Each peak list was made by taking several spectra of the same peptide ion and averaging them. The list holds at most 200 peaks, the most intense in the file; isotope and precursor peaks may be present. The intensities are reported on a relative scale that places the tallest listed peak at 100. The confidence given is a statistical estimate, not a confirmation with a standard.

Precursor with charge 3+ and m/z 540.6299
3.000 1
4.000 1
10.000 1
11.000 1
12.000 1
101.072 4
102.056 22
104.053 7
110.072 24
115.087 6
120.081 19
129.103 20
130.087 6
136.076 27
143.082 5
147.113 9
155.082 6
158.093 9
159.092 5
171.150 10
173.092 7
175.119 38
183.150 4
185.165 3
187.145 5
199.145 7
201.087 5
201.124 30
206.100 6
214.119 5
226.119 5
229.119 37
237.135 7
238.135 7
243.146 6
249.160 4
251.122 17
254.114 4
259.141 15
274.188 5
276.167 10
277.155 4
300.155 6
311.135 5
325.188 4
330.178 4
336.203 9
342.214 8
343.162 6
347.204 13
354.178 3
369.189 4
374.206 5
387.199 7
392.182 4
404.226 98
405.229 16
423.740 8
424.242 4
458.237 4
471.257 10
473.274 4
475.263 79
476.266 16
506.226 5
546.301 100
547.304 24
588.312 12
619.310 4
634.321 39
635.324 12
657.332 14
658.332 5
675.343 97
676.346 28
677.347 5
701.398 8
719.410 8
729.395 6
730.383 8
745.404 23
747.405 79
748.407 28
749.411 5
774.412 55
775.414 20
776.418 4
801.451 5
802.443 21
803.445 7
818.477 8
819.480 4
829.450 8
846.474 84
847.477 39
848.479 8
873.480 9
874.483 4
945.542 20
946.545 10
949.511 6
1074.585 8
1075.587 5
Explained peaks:
y1: 175.119
y2: 276.167
y3: 347.204
y4: 404.226
y5: 475.263
y5^2: 238.135
y6: 546.301
y7: 675.343
y8: 774.412
y9: 873.480
b2: 243.146
b3: 342.214
b4: 471.257
b5: 634.321
b6: 747.405
b6^2: 374.206
b7: 846.474
b7^2: 423.740
b8: 945.542
b8^2: 473.274
b9: 1074.585
y1-17: 158.093
y2-17: 259.141
y3-17: 330.178
y4-17: 387.199
y5-17: 458.237
y7-18: 657.332
b2-17: 226.119
b3-17: 325.188
b6-18: 729.395
b6-17: 730.383
b7-17: 829.450
a6: 719.410
a7: 818.477
internal-AA-28: 115.087
internal-AA: 143.082
internal-AT-18: 155.082
internal-VV-28: 171.150
internal-AT: 173.092
internal-VV: 199.145
internal-EA: 201.087
internal-VE-28: 201.124
internal-NV: 214.119
internal-VE: 229.119
internal-YL-28: 249.160
internal-YL: 277.155
internal-VEA: 300.155
internal-NVE: 343.162
internal-VEY: 392.182
internal-NVEY: 506.226
imm. E: 102.056
imm. Y: 136.076
y4 13C: 405.229
b7^2 13C: 424.242
y5 13C: 476.266
y6 13C: 547.304
b5 13C: 635.324
y7-18 13C: 658.332
y7 13C: 676.346
y7 13C2: 677.347
b6 13C: 748.407
b6 13C2: 749.411
y8 13C: 775.414
y8 13C2: 776.418
a7 13C: 819.480
b7 13C: 847.477
b7 13C2: 848.479
y9 13C: 874.483
b8 13C: 946.545
b9 13C: 1075.587
Ranked matches:
1) KNVEYLVVEAAGATR - firm, 99%
Mods: none | Elemental formula: C71H118N20O23 | Intensity explained: 84% | Bond coverage: 13 of 14 | Residues whose order the peaks leave open: K1-N2

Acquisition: In terms of species, the sample is from Escherichia coli. Frag. method: HCD.